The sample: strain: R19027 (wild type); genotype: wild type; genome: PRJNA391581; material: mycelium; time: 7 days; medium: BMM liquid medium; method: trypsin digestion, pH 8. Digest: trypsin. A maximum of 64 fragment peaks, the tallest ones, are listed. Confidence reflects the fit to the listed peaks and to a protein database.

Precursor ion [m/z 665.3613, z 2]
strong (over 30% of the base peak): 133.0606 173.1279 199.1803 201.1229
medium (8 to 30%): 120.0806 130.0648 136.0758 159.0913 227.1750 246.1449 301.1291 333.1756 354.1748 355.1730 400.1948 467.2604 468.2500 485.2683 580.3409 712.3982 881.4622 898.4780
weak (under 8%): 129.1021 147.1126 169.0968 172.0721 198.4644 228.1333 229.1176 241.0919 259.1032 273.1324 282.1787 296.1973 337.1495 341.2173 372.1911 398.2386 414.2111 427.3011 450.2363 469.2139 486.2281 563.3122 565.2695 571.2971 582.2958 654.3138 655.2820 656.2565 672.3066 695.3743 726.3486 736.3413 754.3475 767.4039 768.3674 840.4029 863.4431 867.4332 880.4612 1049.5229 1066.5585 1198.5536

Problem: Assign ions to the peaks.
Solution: y1 (133.06), y2 (246.14), y3 (333.18), b2 (227.18), b3 (341.22), b4 (398.24), b5 (485.27), b7 (712.40), b8 (898.48), y2-H2O (228.13), y2-NH3 (229.12), b5-H2O (467.26), b6-H2O (580.34), b7-NH3 (695.37), b8-H2O (880.46), b10-H2O (1066.56), a2 (199.18), int(NG) (172.07), int(SI-CO) (173.13), int(SI) (201.12), int(NGS-H2O) (241.09), int(NGS) (259.10), int(NW-CO) (273.13), int(NW) (301.13), int(NWV) (400.19), int(INW) (414.21), imm W (159.09)

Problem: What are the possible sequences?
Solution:
1) LINGSINWVSIN [99%]

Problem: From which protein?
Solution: DUF7909 domain-containing protein (SMACR_04685, A0A8S8ZVD0), residues 78 to 89.

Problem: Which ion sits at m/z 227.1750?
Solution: The peak at m/z 227.1750 is assigned to b2, which represents the first 2 residues (LI), charge 1+.